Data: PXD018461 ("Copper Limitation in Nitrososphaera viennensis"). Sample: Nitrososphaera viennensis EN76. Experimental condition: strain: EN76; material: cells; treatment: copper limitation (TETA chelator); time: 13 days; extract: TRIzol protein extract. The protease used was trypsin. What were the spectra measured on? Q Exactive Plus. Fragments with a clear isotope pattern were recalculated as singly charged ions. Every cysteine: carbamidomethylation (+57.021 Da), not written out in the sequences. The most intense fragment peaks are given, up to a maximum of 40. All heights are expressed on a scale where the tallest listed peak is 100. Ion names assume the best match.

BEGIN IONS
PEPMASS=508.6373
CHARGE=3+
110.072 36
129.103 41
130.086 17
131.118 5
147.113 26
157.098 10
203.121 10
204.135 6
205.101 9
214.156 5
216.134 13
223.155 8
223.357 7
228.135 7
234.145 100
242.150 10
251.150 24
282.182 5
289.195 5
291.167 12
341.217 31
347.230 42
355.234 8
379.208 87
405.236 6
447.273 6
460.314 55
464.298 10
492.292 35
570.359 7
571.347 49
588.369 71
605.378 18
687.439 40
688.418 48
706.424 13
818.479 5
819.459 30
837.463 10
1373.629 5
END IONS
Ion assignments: 147.113 is y(1) +K, 234.145 is y(2) +S, 347.230 is y(3) +L, 460.314 is y(4) +L, 588.369 is y(5) +Q, 687.439 is y(6) +V, 818.479 is y(7) +M, 242.150 is b(2) +LQ, 379.208 is b(3) +H, 492.292 is b(4) +I, 605.378 is b(5) +L, 706.424 is b(6) +T, 837.463 is b(7) +M, 129.103 is y(1)-H2O, 130.086 is y(1)-NH3, 216.134 is y(2)-H2O, 570.359 is y(5)-H2O, 571.347 is y(5)-NH3, 688.418 is b(6)-H2O, 819.459 is b(7)-H2O, 214.156 is a(2), 464.298 is a(4), 223.155 is internal HI-CO, 228.135 is internal VQ, 251.150 is internal HI, 341.217 is internal VQL, 355.234 is internal QLL, 110.072 is immonium H
Proposed sequence: LQHILTMVQLLSK [secure]
Mods: none
Molecular formula: C69H122N18O18S
Calculated mass: 1522.8905 Da
Intensity explained: 91%
Backbone bonds with an ion: 11 of 12
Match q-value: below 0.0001
Protein: Riboflavin kinase (ribK, A0A060HLP7)
Protein positions: 6-18
Species: Nitrososphaera viennensis